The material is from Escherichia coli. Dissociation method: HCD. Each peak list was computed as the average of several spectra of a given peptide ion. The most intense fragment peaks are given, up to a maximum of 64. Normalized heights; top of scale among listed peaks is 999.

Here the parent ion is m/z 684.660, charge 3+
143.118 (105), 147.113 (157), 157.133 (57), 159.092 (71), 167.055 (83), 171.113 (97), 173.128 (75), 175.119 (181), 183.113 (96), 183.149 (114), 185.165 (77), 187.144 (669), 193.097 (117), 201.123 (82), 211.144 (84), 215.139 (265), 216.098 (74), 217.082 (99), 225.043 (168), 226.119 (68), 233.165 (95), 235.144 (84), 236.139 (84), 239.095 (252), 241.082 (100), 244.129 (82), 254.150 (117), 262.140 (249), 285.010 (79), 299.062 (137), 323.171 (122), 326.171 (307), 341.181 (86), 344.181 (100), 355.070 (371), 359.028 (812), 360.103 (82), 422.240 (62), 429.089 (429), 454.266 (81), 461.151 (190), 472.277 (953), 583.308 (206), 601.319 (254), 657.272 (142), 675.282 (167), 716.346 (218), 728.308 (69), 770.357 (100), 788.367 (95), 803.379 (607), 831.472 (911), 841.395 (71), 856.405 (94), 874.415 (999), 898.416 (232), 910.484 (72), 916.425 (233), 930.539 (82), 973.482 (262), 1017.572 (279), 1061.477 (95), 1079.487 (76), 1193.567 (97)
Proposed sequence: TLTDEDIAGYVASDEPLDK (99%)
Mods: none
Formula: C88H138N20O36
Bonds covered: 13 of 18
From protein: dTTP/UTP pyrophosphatase (yhdE, P25536)
Residues: 128-146
Order taken from the database: T1-L2, T3-D6, P16-L17
Labelled peaks:
m/z 143.118: int(VA-CO)
m/z 147.113: y1
m/z 171.113: int(VA)
m/z 183.149: int(PL-CO)
m/z 187.144: a2
m/z 211.144: int(PL)
m/z 215.139: b2
m/z 217.082: int(TD)
m/z 244.129: y2-H2O
m/z 262.140: y2
m/z 326.171: int(PLD)
m/z 360.103: int(DED)
m/z 454.266: y4-H2O
m/z 461.151: int(TDED)
m/z 472.277: y4
m/z 583.308: y5-H2O
m/z 601.319: y5
m/z 657.272: b6-H2O
m/z 675.282: b6
m/z 716.346: y6
m/z 770.357: b7-H2O
m/z 788.367: b7
m/z 803.379: y7
m/z 841.395: b8-H2O
m/z 856.405: y8-H2O
m/z 874.415: y8
m/z 898.416: b9-H2O
m/z 916.425: b9
m/z 973.482: y9
m/z 1061.477: b10-H2O
m/z 1079.487: b10
m/z 1193.567: y11